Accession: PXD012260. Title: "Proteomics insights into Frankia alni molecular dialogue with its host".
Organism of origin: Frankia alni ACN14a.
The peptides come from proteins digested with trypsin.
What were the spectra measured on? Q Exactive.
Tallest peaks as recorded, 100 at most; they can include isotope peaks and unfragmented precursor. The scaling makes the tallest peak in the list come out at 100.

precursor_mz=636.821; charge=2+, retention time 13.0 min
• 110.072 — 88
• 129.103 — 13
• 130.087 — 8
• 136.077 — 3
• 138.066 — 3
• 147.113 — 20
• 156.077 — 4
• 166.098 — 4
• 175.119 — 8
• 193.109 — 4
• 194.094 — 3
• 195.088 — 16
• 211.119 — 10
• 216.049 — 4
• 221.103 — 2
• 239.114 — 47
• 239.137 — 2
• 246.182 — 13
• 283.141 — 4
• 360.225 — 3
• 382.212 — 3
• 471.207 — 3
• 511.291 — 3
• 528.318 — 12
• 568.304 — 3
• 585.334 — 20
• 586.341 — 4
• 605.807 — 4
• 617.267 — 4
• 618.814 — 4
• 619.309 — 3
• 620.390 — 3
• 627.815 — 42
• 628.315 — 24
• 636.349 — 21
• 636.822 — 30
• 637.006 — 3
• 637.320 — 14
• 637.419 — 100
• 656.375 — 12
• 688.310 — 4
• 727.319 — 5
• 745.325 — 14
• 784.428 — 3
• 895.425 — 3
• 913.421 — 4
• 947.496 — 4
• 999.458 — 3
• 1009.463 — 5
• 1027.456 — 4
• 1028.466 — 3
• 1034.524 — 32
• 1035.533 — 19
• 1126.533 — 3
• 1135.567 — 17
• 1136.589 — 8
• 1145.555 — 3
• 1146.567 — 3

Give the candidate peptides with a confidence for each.
HTSYQAGPANVK (confident)

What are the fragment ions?
147.113 → y1+ +K
246.182 → y2+ +V
360.225 → y3+ +N
528.318 → y5+ +PA
585.334 → y6+ +G
656.375 → y7+ +A
784.428 → y8+ +Q
947.496 → y9+ +Y
1034.524 → y10+ +S
1135.567 → y11+ +T
239.114 → b2+ +HT
617.267 → b5+ +SYQ
688.310 → b6+ +A
745.325 → b7+ +G
913.421 → b9+ +PA
1027.456 → b10+ +N
1126.533 → b11+ +V
129.103 → y1-H2O+
130.087 → y1-NH3+
511.291 → y5-NH3+
568.304 → y6-NH3+
221.103 → b2-H2O+
471.207 → b4-H2O+
727.319 → b7-H2O+
895.425 → b9-H2O+
1009.463 → b10-H2O+
211.119 → a2+
627.815 → parent-H2O++
636.822 → parent++
283.141 → int PAN
382.212 → int PANV
110.072 → imm H
136.077 → imm Y
586.341 → y6+ isotope
628.315 → parent-H2O++ isotope
637.320 → parent++ isotope
1028.466 → b10+ isotope
1035.533 → y10+ isotope

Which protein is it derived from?
Myo-inositol 2-dehydrogenase (FRAAL3556, Q0RJW1), residues 271 to 282.

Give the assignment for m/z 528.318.
m/z 528.318 is labelled y5+, which refers to the last 5 residues (PANVK), charge 1+.

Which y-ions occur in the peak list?
y1, y2, y3, y5, y6, y7, y8, y9, y10 and y11.

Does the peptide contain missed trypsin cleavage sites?
Zero missed sites.